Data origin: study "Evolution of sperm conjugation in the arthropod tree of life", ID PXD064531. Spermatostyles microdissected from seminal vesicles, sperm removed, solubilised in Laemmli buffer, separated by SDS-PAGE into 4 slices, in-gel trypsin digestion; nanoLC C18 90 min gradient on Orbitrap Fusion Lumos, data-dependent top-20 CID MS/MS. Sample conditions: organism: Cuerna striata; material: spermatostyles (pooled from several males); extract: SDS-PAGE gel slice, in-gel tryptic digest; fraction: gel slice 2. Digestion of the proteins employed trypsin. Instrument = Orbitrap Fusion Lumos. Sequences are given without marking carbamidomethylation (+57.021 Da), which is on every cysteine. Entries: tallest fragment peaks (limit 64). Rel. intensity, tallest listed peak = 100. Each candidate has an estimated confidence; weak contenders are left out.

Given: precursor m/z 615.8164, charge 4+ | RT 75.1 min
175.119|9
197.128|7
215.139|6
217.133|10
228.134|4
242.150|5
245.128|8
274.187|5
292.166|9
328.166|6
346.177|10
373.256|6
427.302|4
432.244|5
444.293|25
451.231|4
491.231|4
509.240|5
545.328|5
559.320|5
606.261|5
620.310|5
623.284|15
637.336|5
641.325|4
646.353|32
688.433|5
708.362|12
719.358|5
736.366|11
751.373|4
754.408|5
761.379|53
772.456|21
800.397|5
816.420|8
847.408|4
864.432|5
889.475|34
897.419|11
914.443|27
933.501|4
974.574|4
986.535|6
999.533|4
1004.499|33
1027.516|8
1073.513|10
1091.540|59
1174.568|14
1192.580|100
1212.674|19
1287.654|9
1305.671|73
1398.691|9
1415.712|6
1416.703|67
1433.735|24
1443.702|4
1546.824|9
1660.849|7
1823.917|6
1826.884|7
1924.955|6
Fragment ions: 1192.580 is y11 | 1305.671 is y12 | 1416.703 is y13-17 | 1091.540 is y10 | 761.379 is y7 | 889.475 is y8 | 1004.499 is y9 | 646.353 is y6 | 914.443 is b7 | 444.293 is y4 | 1433.735 is y13 | 623.284 is internal PFTYN | 1174.568 is y11-18 | 708.362 is y13-18^2 | 736.366 is internal PFTYNI | 897.419 is b7-17 | 346.177 is internal PFT | 217.133 is internal PF-28 | 1073.513 is y10-18 | 292.166 is b2 | 1287.654 is y12-18 | 175.119 is y1 | 1027.516 is b8 | 245.128 is internal PF | 1660.849 is y15 | 197.128 is internal LT-18 | 215.139 is internal LT | 373.256 is y3 | 1415.712 is y13-18 | 328.166 is internal PFT-18 | 1823.917 is y16 | 1924.955 is y17 | 637.336 is b5 | 800.397 is b6 | 559.320 is y5 | 242.150 is internal IQ | 509.240 is internal PFTY | 274.187 is y2 | 620.310 is b5-17 | 999.533 is a8 | 228.134 is internal NI
Ranked matches: {"YKPFTYNIQLTSDKDSDAVVR": "very high"}
Modified residues: none
Calculated mass: 2459.2333 Da
Share of listed intensity explained: 83%
Cleavages seen: 18 of 20
Protein: Hemocyanin C-terminal domain-containing protein (g.40487, A0A1B6GPL6)
Position in protein: 33-53
Cleavage: one end was not made by the enzyme
Order taken from the database: Y1-K2, P3-F4